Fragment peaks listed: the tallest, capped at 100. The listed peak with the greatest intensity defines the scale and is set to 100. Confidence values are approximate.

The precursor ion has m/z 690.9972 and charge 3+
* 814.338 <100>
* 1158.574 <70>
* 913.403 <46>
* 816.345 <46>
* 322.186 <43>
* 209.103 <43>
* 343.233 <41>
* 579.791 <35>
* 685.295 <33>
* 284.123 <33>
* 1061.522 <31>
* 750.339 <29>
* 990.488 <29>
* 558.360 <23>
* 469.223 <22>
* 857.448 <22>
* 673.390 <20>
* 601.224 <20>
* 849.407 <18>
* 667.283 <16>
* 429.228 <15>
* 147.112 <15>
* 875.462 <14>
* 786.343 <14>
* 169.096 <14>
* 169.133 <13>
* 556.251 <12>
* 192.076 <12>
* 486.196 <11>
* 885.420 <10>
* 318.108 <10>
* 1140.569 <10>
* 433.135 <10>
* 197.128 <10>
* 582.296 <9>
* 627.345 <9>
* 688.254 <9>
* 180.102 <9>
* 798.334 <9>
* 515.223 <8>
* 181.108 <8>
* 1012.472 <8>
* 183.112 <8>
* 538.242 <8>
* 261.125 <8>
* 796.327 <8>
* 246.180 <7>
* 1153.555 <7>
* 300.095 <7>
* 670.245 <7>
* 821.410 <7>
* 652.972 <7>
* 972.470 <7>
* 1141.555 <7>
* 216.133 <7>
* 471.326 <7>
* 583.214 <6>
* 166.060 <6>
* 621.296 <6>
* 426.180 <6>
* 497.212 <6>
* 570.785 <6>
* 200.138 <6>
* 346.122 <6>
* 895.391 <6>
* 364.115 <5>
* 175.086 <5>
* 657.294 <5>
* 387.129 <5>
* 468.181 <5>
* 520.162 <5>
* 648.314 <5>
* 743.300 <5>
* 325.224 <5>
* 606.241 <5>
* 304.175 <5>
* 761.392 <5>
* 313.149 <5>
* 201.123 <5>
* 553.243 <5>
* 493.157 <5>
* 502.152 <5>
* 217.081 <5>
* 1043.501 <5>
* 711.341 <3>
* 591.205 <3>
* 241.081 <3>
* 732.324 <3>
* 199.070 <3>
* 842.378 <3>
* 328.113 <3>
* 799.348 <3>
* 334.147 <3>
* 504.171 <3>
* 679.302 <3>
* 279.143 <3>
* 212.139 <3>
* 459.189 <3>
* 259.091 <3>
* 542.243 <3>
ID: AHLM(+15.99)SEEVPADW(+15.99)DSKPVK [90%]
Modifications: oxidation on M4 and oxidation on W12; Elemental formula: C90H139N23O31S; Monoisotopic mass: 2069.9728 Da; Explained intensity: 77%; Cleavages seen: 16 of 17; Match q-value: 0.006; Protein match: Protein disulfide-isomerase (MEDL_49254, A0A8S3TYR7); Protein positions: 349-366; Stretches of unproven order: A1-H2
Peak labels: 814.338 = b7 | 1158.574 = y10 | 913.403 = b8 | 322.186 = b3 | 209.103 = b2 | 343.233 = y3 | 579.791 = y10(2+) | 685.295 = b6 | 284.123 = internal PAD | 1061.522 = y9 | 750.339 = b7-CH4SO | 990.488 = y8 | 558.360 = y5 | 469.223 = b4 | 857.448 = y7-H2O | 673.390 = y6 | 601.224 = internal PADW(+15.99)D | 849.407 = b8-CH4SO | 667.283 = b6-H2O | 429.228 = y7-H2O(2+) | 147.112 = y1 | 875.462 = y7 | 786.343 = a7 | 169.096 = internal PA | 169.133 = internal VP-CO | 556.251 = b5 | 486.196 = internal PADW(+15.99) | 318.108 = internal DW(+15.99) | 1140.569 = y10-H2O | 433.135 = internal DW(+15.99)D | 197.128 = internal VP | 688.254 = internal PADW(+15.99)DS | 181.108 = a2 | 538.242 = b5-H2O | 261.125 = internal LM(+15.99) | 796.327 = b7-H2O | 246.180 = y2 | 972.470 = y8-H2O | 1141.555 = y10-NH3 | 216.133 = internal SK | 471.326 = y4 | 621.296 = b6-CH4SO | 570.785 = y10-H2O(2+) | 346.122 = internal SEE | 895.391 = b8-H2O | 364.115 = internal M(+15.99)SE | 520.162 = internal DW(+15.99)DS | 325.224 = y3-H2O | 304.175 = b3-H2O | 493.157 = internal M(+15.99)SEE | 217.081 = internal SE | 241.081 = internal EE-H2O | 199.070 = internal SE-H2O | 328.113 = internal SEE-H2O | 334.147 = b6-H2O(2+) | 504.171 = internal ADW(+15.99)D | 259.091 = internal EE

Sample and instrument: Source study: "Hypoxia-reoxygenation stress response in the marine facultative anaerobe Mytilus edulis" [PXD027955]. Sample source (organism): Mytilus edulis. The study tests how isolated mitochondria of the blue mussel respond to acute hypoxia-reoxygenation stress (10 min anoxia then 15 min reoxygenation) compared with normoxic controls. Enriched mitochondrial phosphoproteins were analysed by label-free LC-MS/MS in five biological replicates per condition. Sample details: material: digestive gland mitochondria; extract: phosphoprotein enrichment; treatment: normoxic control. Digestion was done with trypsin. Instrument of acquisition: Q Exactive.